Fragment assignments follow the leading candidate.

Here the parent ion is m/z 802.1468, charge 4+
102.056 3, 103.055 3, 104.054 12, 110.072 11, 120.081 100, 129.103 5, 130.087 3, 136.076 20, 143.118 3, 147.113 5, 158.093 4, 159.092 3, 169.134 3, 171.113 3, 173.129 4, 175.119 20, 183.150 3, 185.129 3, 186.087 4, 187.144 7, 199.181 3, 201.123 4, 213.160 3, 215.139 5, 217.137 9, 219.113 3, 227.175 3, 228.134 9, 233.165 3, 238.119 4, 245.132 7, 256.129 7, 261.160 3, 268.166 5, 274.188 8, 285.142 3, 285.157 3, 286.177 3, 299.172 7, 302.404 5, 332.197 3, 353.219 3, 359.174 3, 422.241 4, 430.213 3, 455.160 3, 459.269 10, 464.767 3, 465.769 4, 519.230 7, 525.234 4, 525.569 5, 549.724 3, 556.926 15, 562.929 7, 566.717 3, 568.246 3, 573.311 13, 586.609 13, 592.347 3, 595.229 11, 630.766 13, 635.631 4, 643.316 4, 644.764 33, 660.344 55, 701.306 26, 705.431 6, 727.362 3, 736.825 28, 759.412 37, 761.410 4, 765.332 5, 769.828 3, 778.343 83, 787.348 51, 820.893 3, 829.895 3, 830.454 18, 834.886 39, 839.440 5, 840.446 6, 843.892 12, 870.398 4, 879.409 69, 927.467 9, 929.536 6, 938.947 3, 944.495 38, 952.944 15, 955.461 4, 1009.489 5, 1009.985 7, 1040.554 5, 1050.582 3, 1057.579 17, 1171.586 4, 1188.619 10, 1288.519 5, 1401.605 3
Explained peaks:
- immonium M, 104.054
- immonium H, 110.072
- immonium F, 120.081
- immonium Y, 136.076
- int. AV-28, 143.118
- y1-17, 158.093
- int. AV, 171.113
- y1, 175.119
- int. IA, 185.129
- int. NA, 186.087
- int. TI-28, 187.144
- int. VI, 213.160
- int. TI, 215.139
- int. LM-28, 217.137
- int. AF, 219.113
- int. IN, 228.134
- int. FL-28, 233.165
- int. LM, 245.132
- int. FL, 261.160
- int. IAT-18, 268.166
- y2, 274.188
- int. NAV, 285.157
- int. IAT, 286.177
- int. INA, 299.172
- int. IAF, 332.197
- int. MIN, 359.174
- int. C[Carbamidomethyl]GVI, 430.213
- y4, 459.269
- b14^3, 525.234
- b14^3 13C, 525.569
- b15^3, 562.929
- b9^2, 566.717
- y5, 573.311
- b16^3, 586.609
- b10^2, 595.229
- b17^3, 635.631
- y6-17, 643.316
- b11^2, 644.764
- y6, 660.344
- b12^2, 701.306
- b13^2, 736.825
- y7, 759.412
- b14-18^2, 778.343
- b14^2, 787.348
- y8, 830.454
- b15-18^2, 834.886
- b15^2, 843.892
- b16-18^2, 870.398
- b16^2, 879.409
- y9-17, 927.467
- y9, 944.495
- b17^2, 952.944
- b18^2, 1009.489
- b18^2 13C, 1009.985
- y10-17, 1040.554
- y10, 1057.579
- y11-17, 1171.586
- y11, 1188.619
- b11, 1288.519
- b12, 1401.605
Best hit: DFNHSYHAC[Carbamidomethyl]GVIATIAFLMINAVSNGQVR
P(correct): 0.99
Elemental formula: C141H217N41O41S2
Calculated monoisotopic mass: 3204.5597 Da
Intensity explained: 84%
Residues the ladder does not order: D1-C9, G26-Q27

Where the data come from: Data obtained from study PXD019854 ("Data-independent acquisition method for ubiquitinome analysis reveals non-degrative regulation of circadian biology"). Taxon: Homo sapiens. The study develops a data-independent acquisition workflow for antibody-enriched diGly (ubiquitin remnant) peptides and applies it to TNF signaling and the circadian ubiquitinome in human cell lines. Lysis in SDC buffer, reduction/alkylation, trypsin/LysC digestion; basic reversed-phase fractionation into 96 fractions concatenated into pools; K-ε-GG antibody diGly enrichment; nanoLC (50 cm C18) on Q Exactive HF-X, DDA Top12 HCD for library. Conditions of this sample: strain: U2OS; material: cells; treatment: MG132 (proteasome inhibitor); dose: 10 µM; time: 4 h; medium: DMEM with 10% fetal bovine serum; extract: diGly (K-ε-GG) antibody enrichment; fraction: pool P1. Enzyme used for proteolysis: trypsin. Tandem mass spectra were obtained by HCD.